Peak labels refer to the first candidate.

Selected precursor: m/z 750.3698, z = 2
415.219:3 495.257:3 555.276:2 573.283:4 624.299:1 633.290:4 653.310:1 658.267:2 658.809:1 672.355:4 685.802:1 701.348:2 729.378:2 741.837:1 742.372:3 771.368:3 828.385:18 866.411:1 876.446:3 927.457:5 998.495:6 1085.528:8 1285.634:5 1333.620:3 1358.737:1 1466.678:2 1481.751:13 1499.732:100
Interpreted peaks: 1499.732 is precursor+, 828.385 is y7+, 1085.528 is y10+, 998.495 is y9+, 927.457 is y8+, 1285.634 is y11+, 672.355 is b6+, 573.283 is b5+, 415.219 is b3+, 771.368 is y6+, 495.257 is y4+, 876.446 is b8+, 555.276 is b5-H2O+, 729.378 is b7+, 624.299 is y5+
Peptide: VDK(lac)SAVGFEYQGK [fairly confident]
Precursor mass error: -3.5 ppm
Backbone bonds with an ion: 8 of 12
Protein: Src substrate cortactin (Cttn, Q60598)
Species: Mus musculus

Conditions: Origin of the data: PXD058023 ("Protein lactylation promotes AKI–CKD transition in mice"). The specimen is from Mus musculus. Conditions of this sample: material: kidney. Proteolysis was carried out with trypsin. Acquired on timsTOF Pro. The peak lists were processed by MaxQuant, which moves fragments of known charge to their 1+ m/z.